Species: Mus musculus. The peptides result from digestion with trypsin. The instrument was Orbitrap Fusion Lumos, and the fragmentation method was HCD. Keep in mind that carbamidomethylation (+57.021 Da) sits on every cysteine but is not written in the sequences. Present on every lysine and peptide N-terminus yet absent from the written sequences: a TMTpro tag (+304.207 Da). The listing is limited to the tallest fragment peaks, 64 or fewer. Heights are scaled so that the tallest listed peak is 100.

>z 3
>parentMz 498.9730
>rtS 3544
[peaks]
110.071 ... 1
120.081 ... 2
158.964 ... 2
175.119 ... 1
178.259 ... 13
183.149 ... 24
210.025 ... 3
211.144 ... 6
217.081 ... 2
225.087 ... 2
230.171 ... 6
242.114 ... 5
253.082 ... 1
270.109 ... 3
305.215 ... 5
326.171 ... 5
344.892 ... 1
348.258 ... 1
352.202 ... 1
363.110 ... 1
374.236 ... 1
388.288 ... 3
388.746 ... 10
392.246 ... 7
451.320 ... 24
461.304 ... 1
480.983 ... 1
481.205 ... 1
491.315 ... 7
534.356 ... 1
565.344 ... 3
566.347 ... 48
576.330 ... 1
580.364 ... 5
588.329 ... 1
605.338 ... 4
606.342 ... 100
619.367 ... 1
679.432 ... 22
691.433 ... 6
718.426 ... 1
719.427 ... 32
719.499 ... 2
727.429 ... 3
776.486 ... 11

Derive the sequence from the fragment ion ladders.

The precursor is at m/z 498.9730, its charge is 3+, and its neutral mass is 1493.897 Da.

The y ions, taken from the C-terminus, build up from water plus a proton (19.018):
y1 451.320: +432.302 = K(+304.21)
y2 566.347: +115.027 = D
y3 679.432: +113.085 = L/I
y4 776.486: +97.054 = P
Mass difference, last y ion to MH+: 718.42 = an unassigned stretch

b series, reading in from the N-terminus, initial value a proton (1.007):
b ion 606.342: +605.335 = an unassigned stretch
b ion 719.427: +113.085 = L/I

That gives [605.335 Da]LPLDK; these steps do not settle the rest. Leu and Ile weigh the same, so both are written L.

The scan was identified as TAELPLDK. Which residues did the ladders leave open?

(+304.21)-TAE weighs 605.335, for the gap of 605.335.
The peptide's calculated mass is 1493.895 Da.

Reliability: 0.98
Fragment ions: 451.320 = y1+ +K, 566.347 = y2+ +D, 679.432 = y3+ +L, 776.486 = y4+ +P, 388.746 = y4++, 606.342 = b3+ +TAE, 719.427 = b4+ +L, 588.329 = b3-H2O+, 691.433 = a4+, 183.149 = internal LP-CO, 211.144 = internal LP, 326.171 = internal PLD, 305.215 = cleaved tag